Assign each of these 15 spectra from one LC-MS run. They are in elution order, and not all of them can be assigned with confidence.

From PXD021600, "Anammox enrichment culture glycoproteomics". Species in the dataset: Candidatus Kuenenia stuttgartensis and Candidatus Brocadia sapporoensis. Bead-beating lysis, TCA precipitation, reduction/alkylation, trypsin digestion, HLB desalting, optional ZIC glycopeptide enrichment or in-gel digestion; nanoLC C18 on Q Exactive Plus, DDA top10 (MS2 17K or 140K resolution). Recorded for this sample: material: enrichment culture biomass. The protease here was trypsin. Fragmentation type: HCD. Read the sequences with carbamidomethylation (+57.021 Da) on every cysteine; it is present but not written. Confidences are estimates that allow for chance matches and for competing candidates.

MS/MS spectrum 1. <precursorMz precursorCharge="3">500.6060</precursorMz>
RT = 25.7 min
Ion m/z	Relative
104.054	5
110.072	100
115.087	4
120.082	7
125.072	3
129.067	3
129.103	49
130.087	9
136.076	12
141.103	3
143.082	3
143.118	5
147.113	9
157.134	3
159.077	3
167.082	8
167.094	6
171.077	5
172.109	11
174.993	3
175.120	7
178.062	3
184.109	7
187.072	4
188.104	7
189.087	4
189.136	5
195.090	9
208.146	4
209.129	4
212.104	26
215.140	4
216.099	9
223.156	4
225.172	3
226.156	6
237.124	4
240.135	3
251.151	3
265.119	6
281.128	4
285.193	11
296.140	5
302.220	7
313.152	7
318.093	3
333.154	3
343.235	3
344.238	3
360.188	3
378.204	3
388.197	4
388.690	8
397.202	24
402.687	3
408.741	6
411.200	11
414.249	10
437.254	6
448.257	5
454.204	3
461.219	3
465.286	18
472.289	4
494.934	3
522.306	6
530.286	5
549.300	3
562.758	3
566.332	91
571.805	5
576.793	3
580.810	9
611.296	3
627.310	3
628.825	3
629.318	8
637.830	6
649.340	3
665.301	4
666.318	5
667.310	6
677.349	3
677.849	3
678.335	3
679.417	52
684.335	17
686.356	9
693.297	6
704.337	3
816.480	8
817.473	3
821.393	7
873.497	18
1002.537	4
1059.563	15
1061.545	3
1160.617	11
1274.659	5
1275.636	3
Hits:
1. KPNTGEGHITYLR[Methyl]	probable
Error: +4.6 ppm
Fragment ions:
110.072	immonium H
136.076	immonium Y
159.077	internal-TG
167.094	internal-GH-CO
172.109	y1-NH3
184.109	internal-PN-CO
187.072	internal-GE
188.104	internal-NT-CO
189.136	y1
195.090	internal-GH
208.146	b2-H2O
209.129	b2-NH3
212.104	internal-PN
215.140	internal-IT
216.099	internal-NT
223.156	internal-HI-CO
226.156	b2
237.124	internal-TY-CO
251.151	internal-HI
265.119	internal-TY
285.193	y2-NH3
302.220	y2
313.152	internal-PNT
378.204	internal-ITY
402.687	b8-NH3(2+)
408.741	y6(2+)
411.200	b8(2+)
437.254	y7(2+)
448.257	y3-NH3
465.286	y3
494.934	precursor-NH3(3+)
530.286	y9(2+)
549.300	y4-NH3
566.332	y4
571.805	y10-H2O(2+)
580.810	y10(2+)
627.310	b6
628.825	y11-H2O(2+)
629.318	y11-NH3(2+)
637.830	y11(2+)
666.318	b7-H2O
667.310	b7-NH3
677.349	y12-H2O(2+)
677.849	y12-NH3(2+)
679.417	y5
684.335	b7
686.356	y12(2+)
816.480	y6
821.393	b8
873.497	y7
1002.537	y8
1059.563	y9
1160.617	y10
1274.659	y11

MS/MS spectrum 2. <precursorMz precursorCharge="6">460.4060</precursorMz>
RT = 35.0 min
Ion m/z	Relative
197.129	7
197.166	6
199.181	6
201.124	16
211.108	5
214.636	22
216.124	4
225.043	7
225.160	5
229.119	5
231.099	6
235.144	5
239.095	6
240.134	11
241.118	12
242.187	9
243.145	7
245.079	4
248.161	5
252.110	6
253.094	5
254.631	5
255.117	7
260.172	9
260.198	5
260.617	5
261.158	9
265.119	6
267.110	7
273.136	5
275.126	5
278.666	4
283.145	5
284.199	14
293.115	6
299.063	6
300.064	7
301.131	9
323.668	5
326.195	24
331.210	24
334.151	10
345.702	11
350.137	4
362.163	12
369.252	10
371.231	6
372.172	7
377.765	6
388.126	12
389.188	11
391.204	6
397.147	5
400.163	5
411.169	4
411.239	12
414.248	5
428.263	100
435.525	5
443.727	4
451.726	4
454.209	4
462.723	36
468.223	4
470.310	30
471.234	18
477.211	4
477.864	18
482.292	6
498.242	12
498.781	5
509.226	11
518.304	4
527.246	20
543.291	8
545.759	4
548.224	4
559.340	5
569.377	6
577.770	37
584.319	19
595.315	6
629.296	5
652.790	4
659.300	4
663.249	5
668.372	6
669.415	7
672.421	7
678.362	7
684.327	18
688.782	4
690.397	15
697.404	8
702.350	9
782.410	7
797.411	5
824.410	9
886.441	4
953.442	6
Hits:
1. KLKELGITAGSHSAHHHESGHDPAAR[Methyl]	possible
Fragment ions:
214.636	y4(2+)
225.160	b2-NH3
240.134	internal-PAA
242.187	b2
243.145	y2-NH3
260.172	y2
284.199	internal-LGI
331.210	y3
371.231	internal-LKE
397.147	internal-SGHD
411.239	y4-NH3
428.263	y4
468.223	y9-H2O(2+)
543.291	y5
545.759	y10(2+)
659.300	y19(3+)
824.410	y8
953.442	y9

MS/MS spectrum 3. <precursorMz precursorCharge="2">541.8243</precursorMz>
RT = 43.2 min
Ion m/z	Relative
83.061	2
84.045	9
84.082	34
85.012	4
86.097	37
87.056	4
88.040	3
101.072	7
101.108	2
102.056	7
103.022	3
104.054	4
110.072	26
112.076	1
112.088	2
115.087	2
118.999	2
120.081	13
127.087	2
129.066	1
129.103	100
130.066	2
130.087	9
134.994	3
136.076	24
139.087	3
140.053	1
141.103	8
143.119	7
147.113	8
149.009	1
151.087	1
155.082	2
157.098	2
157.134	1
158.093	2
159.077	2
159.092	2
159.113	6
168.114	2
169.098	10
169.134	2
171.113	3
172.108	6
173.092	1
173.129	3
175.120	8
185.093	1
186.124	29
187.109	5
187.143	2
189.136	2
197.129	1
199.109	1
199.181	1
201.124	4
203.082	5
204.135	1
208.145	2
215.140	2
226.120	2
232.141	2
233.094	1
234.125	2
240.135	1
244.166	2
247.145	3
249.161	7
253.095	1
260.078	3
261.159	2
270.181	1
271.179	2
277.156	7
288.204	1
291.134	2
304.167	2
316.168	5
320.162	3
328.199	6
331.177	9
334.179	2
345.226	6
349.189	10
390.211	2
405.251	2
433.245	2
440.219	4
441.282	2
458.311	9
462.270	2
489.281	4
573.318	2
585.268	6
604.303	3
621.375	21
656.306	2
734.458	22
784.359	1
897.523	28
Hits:
1. GKYLYIGVR[Methyl]	probable
Error: +5.2 ppm
Fragment ions:
84.082	immonium K-NH3
86.097	immonium L/I
101.108	immonium K
136.076	immonium Y
168.114	b2-H2O
169.098	b2-NH3
172.108	y1-NH3
186.124	b2
189.136	y1
270.181	internal-IGV
271.179	y2-NH3
288.204	y2
304.167	b5-H2O(2+)
328.199	y3-NH3
331.177	b3-H2O
334.179	internal-YIG
345.226	y3
349.189	b3
405.251	internal-KYL
433.245	internal-YIGV
440.219	internal-YLY
441.282	y4-NH3
458.311	y4
462.270	b4
621.375	y5
734.458	y6
897.523	y7

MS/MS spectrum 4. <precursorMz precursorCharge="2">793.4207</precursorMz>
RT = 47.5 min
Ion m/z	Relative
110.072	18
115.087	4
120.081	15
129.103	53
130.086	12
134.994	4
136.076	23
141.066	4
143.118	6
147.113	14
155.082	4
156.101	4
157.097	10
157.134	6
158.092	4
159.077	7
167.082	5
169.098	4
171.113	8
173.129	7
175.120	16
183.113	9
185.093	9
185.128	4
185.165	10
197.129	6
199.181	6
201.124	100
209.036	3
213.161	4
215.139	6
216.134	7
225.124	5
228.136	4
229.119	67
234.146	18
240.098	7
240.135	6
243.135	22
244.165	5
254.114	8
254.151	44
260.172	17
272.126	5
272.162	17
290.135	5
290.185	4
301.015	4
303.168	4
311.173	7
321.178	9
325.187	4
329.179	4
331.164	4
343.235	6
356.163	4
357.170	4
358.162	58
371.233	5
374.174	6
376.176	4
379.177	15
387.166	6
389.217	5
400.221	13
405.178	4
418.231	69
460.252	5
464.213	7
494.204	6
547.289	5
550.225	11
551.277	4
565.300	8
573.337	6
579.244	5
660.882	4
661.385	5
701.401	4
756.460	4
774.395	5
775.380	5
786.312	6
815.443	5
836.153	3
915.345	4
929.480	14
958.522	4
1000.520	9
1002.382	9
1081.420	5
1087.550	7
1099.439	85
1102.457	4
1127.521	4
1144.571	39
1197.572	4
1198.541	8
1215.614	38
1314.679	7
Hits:
1. ASIVAGSANNQLAE[Methyl]AR	likely
Fragment ions:
141.066	b2-H2O
158.092	y1-NH3
159.077	b2
175.120	y1
244.165	a3
254.151	b3-H2O
272.162	b3
343.235	a4
371.233	b4
389.217	y3
460.252	y4
573.337	y5
701.401	y6
815.443	y7
929.480	y8
1000.520	y9
1087.550	y10
1144.571	y11
1215.614	y12
1314.679	y13

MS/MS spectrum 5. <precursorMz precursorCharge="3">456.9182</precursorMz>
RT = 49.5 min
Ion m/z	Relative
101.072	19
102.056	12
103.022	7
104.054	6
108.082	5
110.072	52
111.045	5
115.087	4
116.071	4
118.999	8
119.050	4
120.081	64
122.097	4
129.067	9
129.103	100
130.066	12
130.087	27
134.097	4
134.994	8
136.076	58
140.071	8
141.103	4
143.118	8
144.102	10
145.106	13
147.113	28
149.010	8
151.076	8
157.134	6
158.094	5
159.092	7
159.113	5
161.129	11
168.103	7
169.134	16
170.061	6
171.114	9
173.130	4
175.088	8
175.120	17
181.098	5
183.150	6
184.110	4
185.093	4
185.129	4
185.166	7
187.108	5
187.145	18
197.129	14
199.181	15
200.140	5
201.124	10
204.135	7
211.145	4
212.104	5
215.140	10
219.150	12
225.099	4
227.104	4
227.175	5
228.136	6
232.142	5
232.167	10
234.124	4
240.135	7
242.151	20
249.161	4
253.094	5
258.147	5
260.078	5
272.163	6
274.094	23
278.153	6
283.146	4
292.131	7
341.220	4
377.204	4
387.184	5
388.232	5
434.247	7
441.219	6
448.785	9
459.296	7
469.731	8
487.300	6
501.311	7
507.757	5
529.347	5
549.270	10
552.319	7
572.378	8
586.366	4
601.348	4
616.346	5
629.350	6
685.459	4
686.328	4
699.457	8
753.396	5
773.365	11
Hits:
1. GAIIGAISHN[Deamidated]GVMK	confident
Error: +7.0 ppm
Protein: Trk system potassium uptake protein TrkA (trkA, Q1PYW8)
Fragment ions:
101.072	a2
104.054	immonium M
110.072	immonium H
129.067	b2
129.103	y1-H2O
130.087	y1-NH3
147.113	y1
242.151	b3
272.163	internal-AIS
278.153	y2
387.184	y7(2+)
434.247	y4
507.757	y10(2+)
549.270	y5
686.328	y6
773.365	y7

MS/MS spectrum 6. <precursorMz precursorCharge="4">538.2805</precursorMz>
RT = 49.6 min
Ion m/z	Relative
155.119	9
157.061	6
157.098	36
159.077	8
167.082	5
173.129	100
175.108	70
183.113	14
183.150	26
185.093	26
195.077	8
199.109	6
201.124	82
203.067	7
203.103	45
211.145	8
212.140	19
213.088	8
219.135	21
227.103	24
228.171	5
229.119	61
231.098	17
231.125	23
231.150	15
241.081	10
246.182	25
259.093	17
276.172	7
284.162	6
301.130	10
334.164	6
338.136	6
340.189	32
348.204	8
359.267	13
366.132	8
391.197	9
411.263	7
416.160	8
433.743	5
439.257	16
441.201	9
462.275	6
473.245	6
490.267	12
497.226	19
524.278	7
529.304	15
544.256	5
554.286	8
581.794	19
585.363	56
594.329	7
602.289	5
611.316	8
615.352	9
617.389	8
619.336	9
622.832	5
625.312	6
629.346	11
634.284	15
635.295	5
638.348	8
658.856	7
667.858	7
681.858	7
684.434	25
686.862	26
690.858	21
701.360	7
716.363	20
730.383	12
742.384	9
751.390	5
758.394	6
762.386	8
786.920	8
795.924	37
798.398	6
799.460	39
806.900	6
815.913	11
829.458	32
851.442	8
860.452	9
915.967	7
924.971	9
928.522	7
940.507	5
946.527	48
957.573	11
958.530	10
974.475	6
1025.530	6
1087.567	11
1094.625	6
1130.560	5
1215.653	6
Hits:
1. TTVEEPIHIRPDKHYN[Deamidated]SI	confident
Error: +5.8 ppm
Protein: Nitrite oxidoreductase subunit B (narH, Q1PZD5)
Fragment ions:
175.108	a2
185.093	b2-H2O
201.124	y2-H2O
203.103	b2
219.135	y2
284.162	b3-H2O
334.164	y3
340.189	internal-EPI
348.204	internal-PIH
366.132	internal-YN[Deamidated]S
416.160	internal-HYN[Deamidated]
497.226	y4
544.256	internal-DKHY
617.389	internal-PIHIR
634.284	y5
681.858	y11-H2O(2+)
690.858	y11(2+)
762.386	y6
786.920	y13-H2O(2+)
795.924	y13(2+)
851.442	y14-H2O(2+)
860.452	y14(2+)
915.967	y15-H2O(2+)
924.971	y15(2+)
974.475	y8
1130.560	y9

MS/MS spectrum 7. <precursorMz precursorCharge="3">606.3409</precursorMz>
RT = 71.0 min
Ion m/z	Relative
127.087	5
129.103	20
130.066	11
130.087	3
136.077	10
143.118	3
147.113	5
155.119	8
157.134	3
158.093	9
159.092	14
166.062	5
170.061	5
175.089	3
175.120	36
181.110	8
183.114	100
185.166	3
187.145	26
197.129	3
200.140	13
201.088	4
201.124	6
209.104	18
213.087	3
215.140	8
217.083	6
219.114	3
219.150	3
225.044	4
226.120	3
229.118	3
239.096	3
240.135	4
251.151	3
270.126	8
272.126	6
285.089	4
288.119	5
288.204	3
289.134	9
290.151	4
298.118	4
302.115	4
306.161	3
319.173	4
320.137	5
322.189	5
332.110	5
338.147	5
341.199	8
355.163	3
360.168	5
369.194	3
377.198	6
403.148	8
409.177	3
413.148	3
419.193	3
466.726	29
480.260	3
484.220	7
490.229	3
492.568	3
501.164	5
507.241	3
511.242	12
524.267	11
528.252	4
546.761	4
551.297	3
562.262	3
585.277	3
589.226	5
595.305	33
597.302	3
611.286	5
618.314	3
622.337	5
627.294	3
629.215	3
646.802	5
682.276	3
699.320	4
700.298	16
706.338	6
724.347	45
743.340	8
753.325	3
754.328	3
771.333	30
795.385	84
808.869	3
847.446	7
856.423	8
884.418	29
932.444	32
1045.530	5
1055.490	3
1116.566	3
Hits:
1. TIAALKEIEPQAAASFR with an M+1 precursor	possible
Fragment ions:
158.093	y1-NH3
175.120	y1
187.145	a2
197.129	b2-H2O
215.140	b2
322.189	y2
480.260	y4
551.297	y5
622.337	y6
847.446	y8

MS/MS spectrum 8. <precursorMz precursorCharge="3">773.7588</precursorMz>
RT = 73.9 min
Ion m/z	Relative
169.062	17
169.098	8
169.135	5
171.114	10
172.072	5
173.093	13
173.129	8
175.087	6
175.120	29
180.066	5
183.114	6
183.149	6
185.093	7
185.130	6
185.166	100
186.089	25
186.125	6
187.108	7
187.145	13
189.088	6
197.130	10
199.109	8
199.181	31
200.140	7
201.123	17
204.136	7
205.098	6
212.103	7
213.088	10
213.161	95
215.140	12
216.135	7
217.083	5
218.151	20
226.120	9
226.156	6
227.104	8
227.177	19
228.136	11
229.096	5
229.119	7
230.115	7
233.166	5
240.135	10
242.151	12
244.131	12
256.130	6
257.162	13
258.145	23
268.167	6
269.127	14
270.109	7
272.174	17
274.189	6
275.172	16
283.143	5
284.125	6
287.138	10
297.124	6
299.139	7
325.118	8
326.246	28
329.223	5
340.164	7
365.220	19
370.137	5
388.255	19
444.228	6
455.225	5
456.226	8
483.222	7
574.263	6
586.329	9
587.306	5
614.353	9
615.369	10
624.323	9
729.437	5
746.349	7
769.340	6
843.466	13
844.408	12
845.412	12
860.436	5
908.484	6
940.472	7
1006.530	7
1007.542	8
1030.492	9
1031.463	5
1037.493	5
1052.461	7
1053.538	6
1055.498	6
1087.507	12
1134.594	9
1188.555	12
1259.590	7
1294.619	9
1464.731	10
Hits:
1. VILITADKGLCGAYNNNIIQK with an M+1 precursor	confident
Protein: ATP synthase gamma chain (atpG, A0A6G7GQ44)
Fragment ions:
185.166	a2
213.161	b2
257.162	y2-H2O
258.145	y2-NH3
275.172	y2
326.246	b3
365.220	y6(2+)
388.255	y3
729.437	y6
843.466	y7
845.412	y15-H2O(2+)
940.472	y17(2+)
1006.530	y8
1007.542	y8 M+1
1053.538	y19(2+)
1134.594	y10
1294.619	y11
1464.731	y13

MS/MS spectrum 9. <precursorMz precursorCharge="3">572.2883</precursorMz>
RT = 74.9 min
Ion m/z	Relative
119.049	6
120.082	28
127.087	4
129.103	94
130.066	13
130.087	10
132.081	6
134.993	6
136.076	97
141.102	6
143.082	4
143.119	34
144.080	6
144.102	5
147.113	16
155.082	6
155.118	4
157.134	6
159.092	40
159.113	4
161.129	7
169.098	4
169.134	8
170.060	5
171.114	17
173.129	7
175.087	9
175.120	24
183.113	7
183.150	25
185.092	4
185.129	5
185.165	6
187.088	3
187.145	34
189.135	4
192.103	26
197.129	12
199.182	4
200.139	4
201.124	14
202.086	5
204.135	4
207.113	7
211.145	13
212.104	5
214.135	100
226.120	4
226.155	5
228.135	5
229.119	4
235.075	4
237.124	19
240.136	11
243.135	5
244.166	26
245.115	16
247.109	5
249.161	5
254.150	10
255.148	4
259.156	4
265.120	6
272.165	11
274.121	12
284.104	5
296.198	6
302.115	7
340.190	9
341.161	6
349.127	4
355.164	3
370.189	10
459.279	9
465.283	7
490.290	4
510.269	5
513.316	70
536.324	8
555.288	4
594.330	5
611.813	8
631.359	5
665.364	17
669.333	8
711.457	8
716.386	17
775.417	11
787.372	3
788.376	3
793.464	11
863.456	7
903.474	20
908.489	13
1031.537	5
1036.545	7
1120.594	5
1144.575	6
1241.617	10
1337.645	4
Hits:
1. YTIDWQDKAEYIR[Methyl]	unlikely
2. YTIDWQDKAE[Methyl]YIR	unlikely
The doubt is over which residue is modified.
Fragment ions under the best match:
136.076	immonium Y
159.092	immonium W
189.135	y1
237.124	a2
247.109	b2-H2O
265.120	b2
465.283	y3
510.269	y8-NH3(2+)
594.330	y4
611.813	y9(2+)
665.364	y5
669.333	y10(2+)
793.464	y6
908.489	y7
1036.545	y8
1337.645	y10

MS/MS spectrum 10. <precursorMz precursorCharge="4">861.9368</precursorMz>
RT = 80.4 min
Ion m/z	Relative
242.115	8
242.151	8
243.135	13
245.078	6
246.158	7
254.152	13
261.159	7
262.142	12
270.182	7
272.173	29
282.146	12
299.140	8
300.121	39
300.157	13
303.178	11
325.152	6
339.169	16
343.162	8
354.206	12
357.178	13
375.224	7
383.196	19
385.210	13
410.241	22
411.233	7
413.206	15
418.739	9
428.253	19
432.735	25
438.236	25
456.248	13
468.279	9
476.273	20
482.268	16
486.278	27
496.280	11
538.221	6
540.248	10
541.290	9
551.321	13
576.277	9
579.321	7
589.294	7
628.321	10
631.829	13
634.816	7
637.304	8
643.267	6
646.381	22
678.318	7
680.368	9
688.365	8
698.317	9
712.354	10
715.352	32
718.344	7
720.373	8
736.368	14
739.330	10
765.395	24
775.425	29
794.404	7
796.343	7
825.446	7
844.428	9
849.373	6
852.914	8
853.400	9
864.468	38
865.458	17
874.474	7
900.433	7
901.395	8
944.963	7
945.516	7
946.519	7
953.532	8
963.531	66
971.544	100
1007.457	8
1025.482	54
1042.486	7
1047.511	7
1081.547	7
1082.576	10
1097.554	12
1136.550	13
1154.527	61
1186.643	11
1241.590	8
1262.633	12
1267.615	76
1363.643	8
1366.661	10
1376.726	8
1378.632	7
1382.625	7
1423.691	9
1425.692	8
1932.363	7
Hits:
1. VKHGEDVVVPSDIYYGGPSGTTSQPVEGLTLDK	probable
Error: +2.5 ppm
Protein: Hydrazine synthase subunit alpha (kuste2861, Q1Q0T2)
Specificity: one end was not made by the enzyme
Fragment ions:
242.115	internal-GPS
262.142	y2
282.146	internal-EGL-H2O
300.121	internal-PSD
300.157	internal-EGL
325.152	b6-NH3(2+)
343.162	internal-PSGT
354.206	b10(3+)
375.224	y3
383.196	b7(2+)
413.206	internal-PSDI
432.735	b8(2+)
476.273	y4
482.268	b9(2+)
486.278	y9(2+)
496.280	internal-PVEGL
541.290	y10-H2O(2+)
631.829	b12(2+)
646.381	y6
688.365	b13(2+)
739.330	internal-PSDIYY
765.395	b7
775.425	y7
864.468	b8
944.963	y19-H2O(2+)
945.516	b9-H2O
946.519	b9-NH3
953.532	y9-H2O
963.531	b9
971.544	y9
1082.576	y10-NH3
1186.643	y11
1241.590	y24(2+)
1262.633	b12

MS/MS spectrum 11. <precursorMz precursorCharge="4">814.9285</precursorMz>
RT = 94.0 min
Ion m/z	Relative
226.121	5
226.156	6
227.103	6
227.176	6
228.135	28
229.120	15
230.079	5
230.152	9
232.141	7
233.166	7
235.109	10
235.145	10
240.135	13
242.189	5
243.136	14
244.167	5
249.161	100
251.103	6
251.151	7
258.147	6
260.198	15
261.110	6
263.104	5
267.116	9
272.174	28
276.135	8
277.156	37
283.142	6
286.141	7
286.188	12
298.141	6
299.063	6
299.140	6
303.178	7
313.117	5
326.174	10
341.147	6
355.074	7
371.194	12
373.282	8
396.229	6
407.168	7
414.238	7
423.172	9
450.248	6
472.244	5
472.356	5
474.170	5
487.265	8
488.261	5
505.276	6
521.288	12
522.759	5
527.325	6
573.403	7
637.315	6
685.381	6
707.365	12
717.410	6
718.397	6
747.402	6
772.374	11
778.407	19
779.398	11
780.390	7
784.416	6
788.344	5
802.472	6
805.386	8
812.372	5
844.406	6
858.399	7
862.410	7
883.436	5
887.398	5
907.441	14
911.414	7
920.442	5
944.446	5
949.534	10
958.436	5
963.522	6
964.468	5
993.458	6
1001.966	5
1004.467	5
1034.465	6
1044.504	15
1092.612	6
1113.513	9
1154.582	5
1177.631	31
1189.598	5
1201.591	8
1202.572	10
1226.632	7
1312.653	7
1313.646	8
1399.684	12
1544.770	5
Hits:
1. YILEQTKPVEFQDVEKEPMFNDTVILK with an M+3 precursor	probable
Protein: histidine kinase (KsCSTR_18970, Q1Q2E8)
Fragment ions:
242.189	y2-H2O
249.161	a2
260.198	y2
277.156	b2
326.174	internal-PVE
371.194	internal-LEQ
373.282	y3
472.244	internal-LEQT
472.356	y4
487.265	b8(2+)
573.403	y5
802.472	y7
949.534	y8
1177.631	y10
1189.598	y20(2+)
1226.632	b20(2+)

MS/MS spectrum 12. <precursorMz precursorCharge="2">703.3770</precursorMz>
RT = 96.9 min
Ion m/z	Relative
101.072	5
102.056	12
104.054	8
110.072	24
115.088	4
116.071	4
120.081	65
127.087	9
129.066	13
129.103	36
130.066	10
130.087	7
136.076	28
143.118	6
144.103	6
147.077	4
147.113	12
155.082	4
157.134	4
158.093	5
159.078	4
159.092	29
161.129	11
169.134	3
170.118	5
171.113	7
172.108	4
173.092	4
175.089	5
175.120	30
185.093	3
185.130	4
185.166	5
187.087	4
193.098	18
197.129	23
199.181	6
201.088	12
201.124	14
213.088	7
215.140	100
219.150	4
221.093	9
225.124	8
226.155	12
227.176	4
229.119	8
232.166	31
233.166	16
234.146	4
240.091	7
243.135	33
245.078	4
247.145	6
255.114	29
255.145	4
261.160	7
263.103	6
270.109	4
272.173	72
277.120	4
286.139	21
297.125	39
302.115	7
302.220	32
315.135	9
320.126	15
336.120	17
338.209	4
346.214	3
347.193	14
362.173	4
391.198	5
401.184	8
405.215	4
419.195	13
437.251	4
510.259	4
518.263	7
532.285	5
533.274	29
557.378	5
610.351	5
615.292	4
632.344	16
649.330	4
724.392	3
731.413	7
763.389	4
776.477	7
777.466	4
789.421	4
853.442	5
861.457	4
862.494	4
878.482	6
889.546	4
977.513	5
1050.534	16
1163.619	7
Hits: not identified

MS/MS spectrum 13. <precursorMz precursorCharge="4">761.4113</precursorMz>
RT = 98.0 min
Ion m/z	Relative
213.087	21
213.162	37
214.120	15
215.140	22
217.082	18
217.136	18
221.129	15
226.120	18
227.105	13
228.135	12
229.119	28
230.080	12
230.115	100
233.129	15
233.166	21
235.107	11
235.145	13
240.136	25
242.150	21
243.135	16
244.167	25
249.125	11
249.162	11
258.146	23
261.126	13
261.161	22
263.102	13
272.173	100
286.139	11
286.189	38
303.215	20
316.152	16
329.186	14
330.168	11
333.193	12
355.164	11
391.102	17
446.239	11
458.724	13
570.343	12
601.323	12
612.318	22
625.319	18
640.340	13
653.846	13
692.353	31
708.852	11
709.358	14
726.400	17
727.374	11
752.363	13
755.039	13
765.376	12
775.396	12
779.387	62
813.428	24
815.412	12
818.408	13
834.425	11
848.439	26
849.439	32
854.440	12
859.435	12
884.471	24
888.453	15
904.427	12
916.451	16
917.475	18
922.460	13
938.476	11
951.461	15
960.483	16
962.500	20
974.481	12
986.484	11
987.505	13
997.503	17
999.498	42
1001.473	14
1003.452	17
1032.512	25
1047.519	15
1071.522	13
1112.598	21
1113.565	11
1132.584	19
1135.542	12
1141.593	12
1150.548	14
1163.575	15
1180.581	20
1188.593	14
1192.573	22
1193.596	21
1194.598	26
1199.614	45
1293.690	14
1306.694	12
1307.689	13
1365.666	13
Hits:
1. IVGFSEKPKDEAVIDTLSLDASFFEKR with an M+1 precursor	probable
Protein: Glucose-1-phosphate adenylyltransferase (glgC, Q1PUT0)
Fragment ions:
213.162	b2
286.189	y2-NH3
303.215	y2
726.400	y5
813.428	y6
884.471	y7
962.500	y17-NH3(2+)
999.498	y8
1132.584	y20-NH3(2+)
1199.614	y10

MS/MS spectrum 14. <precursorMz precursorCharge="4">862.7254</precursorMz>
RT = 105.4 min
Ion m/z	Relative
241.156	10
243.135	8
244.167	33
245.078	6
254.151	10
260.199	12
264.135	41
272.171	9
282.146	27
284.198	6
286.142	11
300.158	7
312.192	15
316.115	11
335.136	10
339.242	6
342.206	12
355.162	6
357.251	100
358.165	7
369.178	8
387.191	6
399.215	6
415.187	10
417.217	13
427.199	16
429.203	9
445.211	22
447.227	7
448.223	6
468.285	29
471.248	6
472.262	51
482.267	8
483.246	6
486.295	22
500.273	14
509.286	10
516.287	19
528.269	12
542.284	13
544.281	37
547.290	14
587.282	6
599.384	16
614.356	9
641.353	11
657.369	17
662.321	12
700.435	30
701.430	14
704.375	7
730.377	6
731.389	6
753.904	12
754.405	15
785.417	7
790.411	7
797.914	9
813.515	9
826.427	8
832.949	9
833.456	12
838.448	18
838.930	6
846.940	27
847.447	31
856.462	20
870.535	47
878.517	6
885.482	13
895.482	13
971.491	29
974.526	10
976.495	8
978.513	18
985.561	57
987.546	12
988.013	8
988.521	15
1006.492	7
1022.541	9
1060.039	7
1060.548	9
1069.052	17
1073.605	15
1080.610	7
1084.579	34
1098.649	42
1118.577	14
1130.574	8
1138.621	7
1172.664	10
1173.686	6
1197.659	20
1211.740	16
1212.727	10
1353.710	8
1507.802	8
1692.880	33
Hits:
1. KGDFVDKLAVVGNYWPPSYVILDGLTLEPLK with an M+1 precursor	confident
Protein: Strongly similar to cd1 nitrite reductase NirS (nirS, Q1Q4F5)
Fragment ions:
243.135	internal-LE
260.199	y2
264.135	internal-PPS-H2O
282.146	internal-PPS
284.198	internal-LAV
286.142	internal-LDG
335.136	internal-GNY
339.242	y3-H2O
342.206	y6-NH3(2+)
357.251	y3
387.191	b7-NH3(2+)
445.211	internal-PPSY
447.227	internal-PSYV
448.223	b4
468.285	y4-H2O
486.295	y4
544.281	internal-PPSYV
547.290	b5
599.384	y5
657.369	internal-PPSYVI
662.321	b6
700.435	y6
753.904	b14(2+)
754.405	b14(2+) M+1
790.411	b7
813.515	y7
846.940	b15(2+)
847.447	b15(2+) M+1
870.535	y8
885.482	b8-H2O
895.482	b16(2+)
974.526	b9
978.513	b18-H2O(2+)
985.561	y9
1060.039	b19-H2O(2+)
1060.548	b19-NH3(2+)
1069.052	b19(2+)
1073.605	b10
1098.649	y10
1118.577	b20(2+)
1172.664	b11
1211.740	y11
1692.880	b15

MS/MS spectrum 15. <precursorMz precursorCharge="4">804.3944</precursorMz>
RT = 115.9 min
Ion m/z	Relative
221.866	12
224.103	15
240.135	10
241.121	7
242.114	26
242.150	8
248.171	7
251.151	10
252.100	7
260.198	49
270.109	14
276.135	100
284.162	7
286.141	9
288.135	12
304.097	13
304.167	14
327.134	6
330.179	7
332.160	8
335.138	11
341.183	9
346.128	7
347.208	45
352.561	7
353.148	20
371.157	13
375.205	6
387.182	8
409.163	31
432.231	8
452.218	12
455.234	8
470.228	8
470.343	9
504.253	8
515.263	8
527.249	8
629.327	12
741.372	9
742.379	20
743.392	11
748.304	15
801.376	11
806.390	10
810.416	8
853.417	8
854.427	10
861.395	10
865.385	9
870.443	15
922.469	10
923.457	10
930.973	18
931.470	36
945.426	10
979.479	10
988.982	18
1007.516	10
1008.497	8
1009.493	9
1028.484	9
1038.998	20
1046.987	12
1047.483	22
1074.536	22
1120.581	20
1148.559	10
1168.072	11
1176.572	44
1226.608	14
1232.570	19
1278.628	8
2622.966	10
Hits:
1. AFGVEGTTVGFATDGANN[Deamidated]RIDIHQGYFDLK	likely
2. AFGVEGTTVGFATDGAN[Deamidated]NRIDIHQGYFDLK	unlikely
The doubt is over which residue is modified.
Fragment ions under the best match:
260.198	y2
276.135	b3
286.141	internal-GVE
304.167	internal-FGV
347.208	a4
375.205	b4
504.253	b5
742.379	y6
810.416	y13(2+)
853.417	y7-NH3
870.443	y7
922.469	y16-H2O(2+)
931.470	y16(2+)
988.982	y17(2+)
1038.998	b21-H2O(2+)
1120.581	y9
1148.559	y20(2+)
1168.072	y21-H2O(2+)
1226.608	y22(2+)